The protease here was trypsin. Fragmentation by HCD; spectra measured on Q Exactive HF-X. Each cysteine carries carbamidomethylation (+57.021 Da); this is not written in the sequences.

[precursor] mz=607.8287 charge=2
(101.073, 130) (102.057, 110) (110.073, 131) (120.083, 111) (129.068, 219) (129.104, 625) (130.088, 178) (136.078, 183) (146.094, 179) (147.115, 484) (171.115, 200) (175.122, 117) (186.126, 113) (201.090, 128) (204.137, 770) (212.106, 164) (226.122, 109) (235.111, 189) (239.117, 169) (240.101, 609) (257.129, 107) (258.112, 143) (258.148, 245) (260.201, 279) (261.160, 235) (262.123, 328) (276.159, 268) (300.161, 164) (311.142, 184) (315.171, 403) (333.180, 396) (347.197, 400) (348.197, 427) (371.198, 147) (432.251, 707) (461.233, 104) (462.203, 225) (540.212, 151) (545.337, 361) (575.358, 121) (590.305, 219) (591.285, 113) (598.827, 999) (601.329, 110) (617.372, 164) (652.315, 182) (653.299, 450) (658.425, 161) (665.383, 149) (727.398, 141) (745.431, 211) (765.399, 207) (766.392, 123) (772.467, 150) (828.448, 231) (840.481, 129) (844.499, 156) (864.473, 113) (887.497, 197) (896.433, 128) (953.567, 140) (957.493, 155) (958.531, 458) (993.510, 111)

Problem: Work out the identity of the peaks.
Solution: precursor-H2O++ = 598.83; y2+ = 204.14; y4+ = 432.25; y1-H2O+ = 129.10; b2-NH3+ = 240.10; y1+ = 147.12; y9+ = 958.53; b6-NH3+ = 653.30; y3-H2O+ = 315.17; y3+ = 333.18; y5+ = 545.34; b7-H2O+ = 765.40; y8+ = 887.50; b3-NH3+ = 311.14; b6-H2O+ = 652.32; y1-NH3+ = 130.09; b2-H2O+ = 239.12; y6+ = 658.43; b5-NH3+ = 540.21; y7+ = 772.47; a1+ = 101.07; b8-H2O+ = 864.47; y2-H2O+ = 186.13; b9-H2O+ = 993.51; E immonium = 102.06; b2+ = 257.13

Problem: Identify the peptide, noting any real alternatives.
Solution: QQADNLIVEGK (highly likely, 90%)
Likely also present: LGEAVQTAALNK, 2+, precursor 607.85. Ions: b2+ = 171.12; y2+ = 261.16; b3+ = 300.16; b4+ = 371.20; y6+ = 617.37; y7+ = 745.43; y8+ = 844.50